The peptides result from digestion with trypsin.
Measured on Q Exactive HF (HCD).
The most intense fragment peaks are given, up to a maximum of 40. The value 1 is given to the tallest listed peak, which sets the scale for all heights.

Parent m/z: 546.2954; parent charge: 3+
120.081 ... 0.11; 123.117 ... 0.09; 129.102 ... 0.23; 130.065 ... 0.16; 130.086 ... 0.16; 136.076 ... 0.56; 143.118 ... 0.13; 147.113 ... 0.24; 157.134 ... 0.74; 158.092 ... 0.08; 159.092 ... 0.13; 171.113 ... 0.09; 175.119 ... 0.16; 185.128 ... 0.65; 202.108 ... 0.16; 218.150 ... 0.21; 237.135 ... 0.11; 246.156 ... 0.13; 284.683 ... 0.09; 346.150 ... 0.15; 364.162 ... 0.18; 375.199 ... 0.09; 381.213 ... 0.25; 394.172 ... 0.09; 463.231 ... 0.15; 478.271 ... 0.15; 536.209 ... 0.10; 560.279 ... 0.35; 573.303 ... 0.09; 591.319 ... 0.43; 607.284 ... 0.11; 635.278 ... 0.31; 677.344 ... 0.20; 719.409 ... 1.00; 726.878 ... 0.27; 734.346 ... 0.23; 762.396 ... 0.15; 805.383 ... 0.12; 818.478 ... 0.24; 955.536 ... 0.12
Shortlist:
#1 LAVGDPEHVPAGIYAK (99%)
PTMs: none | Elemental formula: C75H117N19O22 | Mass error: +1.4 ppm | Explained intensity: 76% | Bond coverage: 10 of 15 | Measured neutral mass: 1635.864 Da | Order taken from the database: G4-D5, P6-E7, P10-I13
Assigned peaks: 719.409 = y7 | 157.134 = a2 | 185.128 = b2 | 136.076 = imm Y | 591.319 = y11(2+) | 560.279 = internal PEHVP | 726.878 = y14(2+) | 381.213 = y3 | 147.113 = y1 | 818.478 = y8 | 129.102 = y1-H2O | 218.150 = y2 | 677.344 = y13(2+) | 364.162 = internal PEH | 130.086 = y1-NH3 | 762.396 = y15(2+) | 478.271 = y9(2+) | 346.150 = internal PEH-H2O | 463.231 = internal PEHV | 143.118 = internal AV-CO | 955.536 = y9 | 237.135 = internal HV | 573.303 = internal PAGIYA | 171.113 = internal AV